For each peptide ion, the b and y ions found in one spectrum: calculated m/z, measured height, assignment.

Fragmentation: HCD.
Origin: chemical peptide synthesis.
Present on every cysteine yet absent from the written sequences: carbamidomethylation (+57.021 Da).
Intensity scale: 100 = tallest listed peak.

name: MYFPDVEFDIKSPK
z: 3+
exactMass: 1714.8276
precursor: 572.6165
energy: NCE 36
ms2:
- [147.113, 19, "y1"]
- [244.166, 79, "y2"]
- [286.692, 11, "y5 2+"]
- [295.111, 76, "b2"]
- [331.198, 73, "y3"]
- [417.740, 6, "y7 2+"]
- [442.180, 15, "b3"]
- [459.293, 31, "y4"]
- [531.795, 14, "y9 2+"]
- [589.309, 17, "y10 2+"]
- [637.835, 100, "y11 2+"]
- [687.404, 32, "y6"]
- [711.369, 20, "y12 2+"]
- [834.472, 63, "y7"]
- [963.515, 65, "y8"]
- [1062.583, 35, "y9"]
- [1177.610, 44, "y10"]
- [1274.663, 20, "y11"]

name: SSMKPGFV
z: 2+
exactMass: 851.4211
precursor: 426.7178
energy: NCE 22
ms2:
- [118.086, 28, "y1"]
- [175.071, 52, "b2"]
- [265.155, 5, "y2"]
- [306.112, 1, "b3"]
- [339.686, 6, "y6 2+"]
- [368.178, 5, "b7 2+"]
- [383.202, 10, "y7 2+"]
- [419.229, 35, "y4"]
- [434.207, 1, "b4"]
- [547.324, 31, "y5"]
- [588.281, 7, "b6"]
- [678.364, 100, "y6"]
- [735.349, 41, "b7"]
- [765.396, 21, "y7"]

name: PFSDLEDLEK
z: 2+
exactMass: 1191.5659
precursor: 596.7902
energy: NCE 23
ms2:
- [147.113, 5, "y1"]
- [245.128, 37, "b2"]
- [276.155, 1, "y2"]
- [332.160, 7, "b3"]
- [389.239, 6, "y3"]
- [447.187, 7, "b4"]
- [504.266, 4, "y4"]
- [548.264, 3, "y9 2+"]
- [560.271, 3, "b5"]
- [633.309, 6, "y5"]
- [689.314, 3, "b6"]
- [746.393, 10, "y6"]
- [804.341, 7, "b7"]
- [861.420, 9, "y7"]
- [917.425, 1, "b8"]
- [948.452, 100, "y8"]
- [1046.468, 5, "b9"]
- [1095.520, 32, "y9"]

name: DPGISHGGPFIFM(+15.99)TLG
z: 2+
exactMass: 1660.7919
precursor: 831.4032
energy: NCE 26
ms2:
- [189.123, 4, "y2"]
- [213.087, 3, "b2"]
- [270.108, 6, "b3"]
- [290.171, 7, "y3"]
- [383.193, 5, "b4"]
- [437.206, 7, "y4"]
- [470.225, 2, "b5"]
- [483.227, 3, "b10 2+"]
- [539.769, 15, "b11 2+"]
- [584.275, 14, "y5"]
- [607.283, 4, "b6"]
- [613.304, 32, "b12 2+"]
- [664.305, 3, "b7"]
- [686.821, 41, "b13 2+"]
- [721.326, 8, "b8"]
- [737.345, 47, "b14 2+"]
- [773.890, 2, "y15 2+"]
- [793.887, 15, "b15 2+"]
- [941.480, 2, "y8"]
- [965.448, 23, "b10"]
- [1078.532, 100, "b11"]
- [1225.600, 41, "b12"]
- [1279.614, 9, "y12"]
- [1372.635, 19, "b13"]
- [1392.698, 2, "y13"]
- [1473.683, 6, "b14"]

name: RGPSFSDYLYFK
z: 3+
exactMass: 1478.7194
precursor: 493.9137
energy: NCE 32
ms2:
- [147.113, 29, "y1"]
- [214.130, 10, "b2"]
- [294.181, 40, "y2"]
- [398.215, 100, "b4"]
- [457.245, 54, "y3"]
- [468.229, 3, "y7 2+"]
- [545.283, 54, "b5"]
- [570.329, 37, "y4"]
- [632.315, 9, "b6"]
- [733.392, 35, "y5"]
- [747.342, 54, "b7"]
- [848.419, 25, "y6"]
- [910.405, 15, "b8"]
- [935.451, 22, "y7"]

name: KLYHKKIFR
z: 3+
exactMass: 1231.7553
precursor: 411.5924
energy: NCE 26
ms2:
- [175.119, 9, "y1"]
- [322.187, 6, "y2"]
- [335.705, 7, "b5 2+"]
- [346.234, 13, "y5 2+"]
- [399.753, 4, "b6 2+"]
- [414.764, 24, "y6 2+"]
- [435.271, 25, "y3"]
- [496.295, 60, "y7 2+"]
- [542.309, 11, "b4"]
- [552.837, 100, "y8 2+"]
- [563.366, 34, "y4"]
- [670.404, 6, "b5"]
- [691.461, 9, "y5"]